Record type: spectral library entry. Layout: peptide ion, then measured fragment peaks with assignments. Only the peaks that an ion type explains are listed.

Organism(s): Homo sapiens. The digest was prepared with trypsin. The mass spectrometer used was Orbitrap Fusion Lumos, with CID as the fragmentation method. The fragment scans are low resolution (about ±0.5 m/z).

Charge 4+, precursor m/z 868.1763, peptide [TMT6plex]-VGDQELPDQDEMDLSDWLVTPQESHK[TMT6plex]
mz=477.92 int=0.19 y6++
mz=501.37 int=0.10 b3
mz=528.45 int=0.55 y7++
mz=577.97 int=0.26 y8++
mz=634.51 int=0.19 y9++
mz=729.53 int=0.12 y4
mz=758.37 int=0.54 b5
mz=759.40 int=0.21 b5 13C
mz=828.54 int=0.66 y12++
mz=871.50 int=0.18 b6
mz=885.13 int=0.11 y13++
mz=905.00 int=0.14 y21+++
mz=908.17 int=0.11 b14++
mz=942.67 int=0.30 y14++
mz=954.36 int=1.00 y6
mz=1008.15 int=0.25 y15++
mz=1072.73 int=0.15 y16++
mz=1130.32 int=0.15 y17++
mz=1158.79 int=0.25 b18++
mz=1208.26 int=0.22 b19++
mz=1258.77 int=0.15 b20++
mz=1300.31 int=0.29 y20++
Reliability: secure, 99%

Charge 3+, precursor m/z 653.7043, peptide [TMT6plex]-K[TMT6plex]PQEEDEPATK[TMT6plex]
mz=294.35 int=0.03 b1++
mz=323.22 int=0.04 y4++
mz=376.29 int=0.11 y1
mz=471.34 int=0.11 b4++
mz=477.31 int=0.08 y2
mz=535.91 int=0.10 b5++
mz=548.39 int=0.05 y3
mz=587.44 int=0.14 b1
mz=588.34 int=0.03 b1 13C
mz=593.15 int=1.00 b6++
mz=645.47 int=0.47 y4
mz=646.50 int=0.05 y4 13C
mz=647.91 int=0.08 precursor-H2O+++
mz=742.11 int=0.06 b9++
mz=774.46 int=0.21 y5
mz=792.35 int=0.04 b10++
mz=889.45 int=0.06 y6
mz=1147.56 int=0.03 y8
mz=1314.61 int=0.06 b7
mz=1372.67 int=0.05 y10
Reliability: secure, 99%

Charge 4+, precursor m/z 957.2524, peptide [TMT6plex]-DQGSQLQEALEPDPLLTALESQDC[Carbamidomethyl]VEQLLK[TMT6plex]
mz=376.27 int=0.07 y1
mz=377.24 int=0.01 y1 13C
mz=489.32 int=0.05 y2
mz=490.44 int=0.02 y2 13C
mz=558.51 int=0.23 b8++
mz=594.11 int=0.38 b9++
mz=602.49 int=0.02 y3
mz=650.56 int=0.25 b10++
mz=715.04 int=0.25 b11++
mz=745.44 int=0.08 b5
mz=746.43 int=0.03 b5 13C
mz=858.48 int=0.09 b6
mz=986.55 int=0.04 b7
mz=987.57 int=0.02 b7 13C
mz=1115.52 int=0.05 b8
mz=1116.53 int=0.03 b8 13C
mz=1151.45 int=0.09 y18++
mz=1186.57 int=0.04 b9
mz=1199.96 int=1.00 y19++
mz=1264.45 int=0.19 y20++
mz=1299.66 int=0.03 b10
mz=1300.61 int=0.02 b10 13C
mz=1428.68 int=0.05 b11
mz=1429.71 int=0.05 b11 13C
Reliability: secure, 99%

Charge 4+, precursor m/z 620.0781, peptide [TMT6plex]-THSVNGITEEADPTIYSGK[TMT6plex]
mz=376.29 int=0.14 y1
mz=433.32 int=0.67 y2
mz=434.35 int=0.11 y2 13C
mz=520.37 int=0.43 y3
mz=521.35 int=0.10 y3 13C
mz=555.73 int=0.17 y8++
mz=683.35 int=0.96 y4
mz=684.55 int=0.31 y4 13C
mz=742.64 int=0.48 b12++
mz=832.58 int=0.46 b14-H2O++
mz=841.61 int=0.43 b14++
mz=898.19 int=1.00 b15++
mz=979.60 int=0.05 b16++
Reliability: secure, 99%